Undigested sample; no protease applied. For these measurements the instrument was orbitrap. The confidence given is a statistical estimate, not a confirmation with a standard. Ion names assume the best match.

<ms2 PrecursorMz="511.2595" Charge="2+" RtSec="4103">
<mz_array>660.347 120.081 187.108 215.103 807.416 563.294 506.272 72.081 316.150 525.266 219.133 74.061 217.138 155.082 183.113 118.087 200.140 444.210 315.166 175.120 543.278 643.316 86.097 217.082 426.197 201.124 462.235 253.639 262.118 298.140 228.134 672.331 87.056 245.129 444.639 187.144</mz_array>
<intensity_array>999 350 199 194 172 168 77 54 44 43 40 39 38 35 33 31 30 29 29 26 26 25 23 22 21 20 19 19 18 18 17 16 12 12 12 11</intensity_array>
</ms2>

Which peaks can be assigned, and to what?
imm V at 72.081, imm F at 120.081, internal PG at 155.082, y1 at 175.120, a2 at 187.108, b2 at 215.103, y4-NH3²⁺ at 245.129, y4²⁺ at 253.639, y4 at 506.272, y5 at 563.294, y6-NH3 at 643.316, y6 at 660.347, y7 at 807.416

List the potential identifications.
DVFPGPSFR
Probability: 99%
Next best: none

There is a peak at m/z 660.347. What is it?
The peak at m/z 660.347 belongs to y6, i.e. the last 6 residues (PGPSFR), charge 1+.

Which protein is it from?
SURP and G-patch domain-containing protein 2 (SUGP2, Q8IX01), residues 83 to 91.

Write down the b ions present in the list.
b2.

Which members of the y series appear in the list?
y1, y4, y5, y6 and y7.